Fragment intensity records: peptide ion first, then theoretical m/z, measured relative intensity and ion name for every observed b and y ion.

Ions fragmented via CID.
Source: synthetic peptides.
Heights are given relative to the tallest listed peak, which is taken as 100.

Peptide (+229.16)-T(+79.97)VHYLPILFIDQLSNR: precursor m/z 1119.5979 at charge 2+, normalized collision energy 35
376.194: 4 <y3>
411.184: 7 <b1>
489.278: 2 <y4>
510.253: 2 <b2>
617.337: 44 <y5>
647.312: 7 <b3>
697.378: 5 <b9++>
714.914: 3 <y12++>
732.363: 9 <y6>
796.446: 1 <y13++>
810.375: 17 <b4>
811.433: 5 <b11++>
845.448: 7 <y7>
864.975: 2 <y14++>
875.463: 5 <b12++>
914.509: 3 <y15++>
923.459: 30 <b5>
932.005: 26 <b13++>
975.521: 5 <b14++>
992.516: 35 <y8>
1020.512: 3 <b6>
1032.542: 5 <b15++>
1105.600: 9 <y9>
1133.596: 2 <b7>
1218.684: 2 <y10>
1246.680: 5 <b8>
1315.737: 100 <y11>
1393.748: 3 <b9>
1428.821: 37 <y12>
1506.832: 5 <b10>
1591.884: 16 <y13>
1621.859: 16 <b11>
1728.943: 28 <y14>
1828.012: 16 <y15>
1863.002: 2 <b13>

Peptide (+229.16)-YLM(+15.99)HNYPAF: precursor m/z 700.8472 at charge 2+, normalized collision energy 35
237.123: 3 <y2>
334.176: 50 <y3>
393.234: 2 <b1>
395.710: 6 <b4++>
448.192: 1 <y7++>
452.731: 36 <b5++>
497.239: 15 <y4>
506.318: 4 <b2>
534.263: 80 <b6++>
582.789: 18 <b7++>
611.282: 3 <y5>
618.308: 94 <b8++>
653.353: 8 <b3>
748.341: 3 <y6>
790.412: 15 <b4>
895.377: 2 <y7>
904.455: 21 <b5>
1067.518: 100 <b6>

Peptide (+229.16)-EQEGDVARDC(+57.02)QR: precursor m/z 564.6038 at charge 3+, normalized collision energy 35
175.119: 3 <y1>
359.213: 5 <b1>
403.190: 2 <y6++>
452.725: 100 <y7++>
463.208: 19 <y3>
487.271: 5 <b2>
510.238: 16 <y8++>
538.749: 22 <y9++>
557.788: 7 <b8++>
578.235: 3 <y4>
603.270: 1 <y10++>
615.302: 28 <b9++>
616.314: 13 <b3>
667.299: 4 <y11++>
673.335: 5 <b4>
695.317: 17 <b10++>
759.346: 13 <b11++>
788.362: 51 <b5>
887.431: 3 <b6>

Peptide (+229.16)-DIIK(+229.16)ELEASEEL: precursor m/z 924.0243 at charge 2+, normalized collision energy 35
345.197: 7 <b1>
458.281: 6 <b2>
571.365: 9 <b3>
585.879: 15 <b6++>
650.400: 54 <b7++>
677.299: 1 <y6>
685.918: 33 <b8++>
729.434: 25 <b9++>
790.383: 1 <y7>
793.956: 61 <b10++>
858.477: 100 <b11++>
928.623: 1 <b4>
1057.666: 7 <b5>
1170.750: 8 <b6>
1276.683: 7 <y9>
1299.792: 9 <b7>
1370.830: 4 <b8>
1389.767: 5 <y10>
1502.852: 7 <y11>
1586.904: 1 <b10>

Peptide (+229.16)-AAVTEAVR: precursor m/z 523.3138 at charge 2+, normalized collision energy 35
175.119: 35 <y1>
274.187: 4 <y2>
301.207: 22 <b1>
345.224: 73 <y3>
372.244: 25 <b2>
373.214: 4 <y7++>
471.313: 35 <b3>
474.267: 11 <y4>
572.361: 22 <b4>
575.315: 16 <y5>
674.383: 23 <y6>
701.403: 100 <b5>
745.420: 38 <y7>
772.440: 92 <b6>
871.509: 45 <b7>

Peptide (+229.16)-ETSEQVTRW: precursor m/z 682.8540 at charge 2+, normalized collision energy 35
345.190: 2 <y5++>
359.213: 26 <b1>
361.198: 5 <y2>
460.260: 10 <b2>
462.246: 5 <y3>
547.292: 12 <b3>
561.314: 7 <y4>
580.809: 100 <b8++>
676.335: 25 <b4>
689.373: 21 <y5>
804.394: 62 <b5>
818.416: 5 <y6>
903.462: 48 <b6>
905.448: 18 <y7>
1004.510: 22 <b7>
1006.495: 44 <y8>

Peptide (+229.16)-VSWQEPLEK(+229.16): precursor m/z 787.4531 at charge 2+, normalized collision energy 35
329.239: 21 <b1>
376.276: 28 <y1>
416.271: 14 <b2>
505.318: 12 <y2>
602.350: 15 <b3>
618.402: 3 <y3>
715.455: 100 <y4>
730.409: 31 <b4>
844.498: 24 <y5>
859.451: 72 <b5>
956.504: 5 <b6>
972.556: 15 <y6>
1069.588: 9 <b7>
1158.636: 20 <y7>
1198.631: 23 <b8>
1245.668: 51 <y8>

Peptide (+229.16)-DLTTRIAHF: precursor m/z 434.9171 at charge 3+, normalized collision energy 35
166.086: 12 <y1>
303.145: 3 <y2>
345.197: 11 <b1>
374.182: 2 <y3>
408.742: 7 <b5++>
423.235: 1 <y7++>
458.281: 2 <b2>
465.285: 7 <b6++>
479.777: 9 <y8++>
487.266: 9 <y4>
500.803: 89 <b7++>
559.329: 1 <b3>
569.333: 100 <b8++>

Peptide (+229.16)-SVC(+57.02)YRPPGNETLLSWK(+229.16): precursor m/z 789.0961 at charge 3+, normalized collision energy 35
317.202: 5 <b1>
376.276: 17 <y1>
416.271: 4 <b2>
448.237: 6 <b5++>
488.805: 3 <y6++>
545.289: 1 <b7++>
562.355: 18 <y2>
573.800: 2 <b8++>
576.301: 9 <b3>
630.821: 5 <b9++>
649.387: 37 <y3>
687.385: 5 <y10++>
695.343: 27 <b10++>
735.911: 17 <y11++>
739.365: 9 <b4>
745.867: 15 <b11++>
762.471: 25 <y4>
802.409: 13 <b12++>
813.962: 4 <y12++>
858.951: 31 <b13++>
875.555: 10 <y5>
895.466: 16 <b5>
902.467: 19 <b14++>
975.509: 18 <y14++>
976.603: 20 <y6>
995.506: 6 <b15++>
1025.043: 19 <y15++>
1089.571: 3 <b7>
1105.646: 100 <y7>
1219.688: 2 <y8>
1276.710: 2 <y9>
1373.763: 1 <y10>
1389.678: 1 <b10>
1470.815: 8 <y11>
1603.810: 1 <b12>
1716.894: 2 <b13>
1803.926: 1 <b14>

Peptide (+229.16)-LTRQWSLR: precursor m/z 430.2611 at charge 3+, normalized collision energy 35
175.119: 33 <y1>
188.121: 2 <y3++>
281.161: 2 <y4++>
288.203: 13 <y2>
300.705: 81 <b3++>
343.254: 23 <b1>
345.190: 3 <y5++>
364.734: 17 <b4++>
375.235: 49 <y3>
423.241: 3 <y6++>
444.302: 23 <b2>
457.774: 16 <b5++>
473.764: 14 <y7++>
501.290: 100 <b6++>
557.832: 90 <b7++>
561.314: 41 <y4>
600.403: 10 <b3>
689.373: 32 <y5>
1001.573: 3 <b6>

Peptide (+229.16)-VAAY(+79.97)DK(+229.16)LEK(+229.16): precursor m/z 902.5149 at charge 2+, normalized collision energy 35
329.239: 15 <b1>
376.276: 91 <y1>
400.276: 11 <b2>
471.313: 7 <b3>
488.334: 3 <y4++>
505.318: 6 <y2>
593.817: 2 <b6++>
618.402: 6 <y3>
650.359: 2 <b7++>
667.362: 3 <y6++>
702.881: 21 <y7++>
714.343: 11 <b4>
714.881: 5 <b8++>
738.399: 22 <y8++>
829.369: 94 <b5>
975.660: 100 <y4>
1090.687: 10 <y5>
1186.627: 5 <b6>
1299.711: 10 <b7>
1333.717: 9 <y6>
1404.754: 9 <y7>
1428.754: 26 <b8>
1475.791: 17 <y8>